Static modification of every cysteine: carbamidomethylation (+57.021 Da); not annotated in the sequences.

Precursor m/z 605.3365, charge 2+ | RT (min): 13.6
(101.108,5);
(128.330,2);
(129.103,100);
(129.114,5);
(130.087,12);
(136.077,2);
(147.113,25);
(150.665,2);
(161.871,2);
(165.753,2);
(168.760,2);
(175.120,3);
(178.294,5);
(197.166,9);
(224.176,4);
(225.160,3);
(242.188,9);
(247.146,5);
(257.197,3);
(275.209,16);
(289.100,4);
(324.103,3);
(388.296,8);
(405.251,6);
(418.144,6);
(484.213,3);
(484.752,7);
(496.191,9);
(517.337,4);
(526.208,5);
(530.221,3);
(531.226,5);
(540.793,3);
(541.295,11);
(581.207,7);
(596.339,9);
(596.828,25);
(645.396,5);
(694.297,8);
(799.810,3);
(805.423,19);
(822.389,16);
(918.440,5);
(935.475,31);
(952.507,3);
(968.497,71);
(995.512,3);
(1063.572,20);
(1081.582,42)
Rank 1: KLYCQELKK - 99%
Error: -0.2 ppm
Matched intensity: 86%
Cleavages seen: 8 of 8
Precursor neutral mass: 1208.658 Da
Residues whose order the peaks leave open: none
Peak assignments: 101.11 (a1), 129.10 (y1-H2O), 130.09 (y1-NH3), 136.08 (immonium Y), 147.11 (y1), 224.18 (b2-H2O), 225.16 (b2-NH3), 242.19 (b2), 275.21 (y2), 289.10 (internal CQ), 324.10 (internal YC), 388.30 (y3), 405.25 (b3), 418.14 (internal CQE), 484.75 (y7²⁺), 517.34 (y4), 531.23 (internal CQEL), 541.30 (y8²⁺), 581.21 (internal YCQE), 596.34 (precursor-H2O²⁺), 596.83 (precursor-NH3²⁺), 645.40 (y5), 805.42 (y6), 822.39 (b6), 918.44 (b7-NH3), 935.48 (b7), 968.50 (y7), 1063.57 (b8), 1081.58 (y8)

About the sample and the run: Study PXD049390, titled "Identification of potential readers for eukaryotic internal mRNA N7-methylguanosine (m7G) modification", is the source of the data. Source species: Homo sapiens. Sample details: strain: HepG2; material: cell lysate; extract: biotinylated RNA probe streptavidin pull-down; fraction: gel band 04. Proteins were proteolysed with trypsin. Acquired on Orbitrap Fusion Lumos.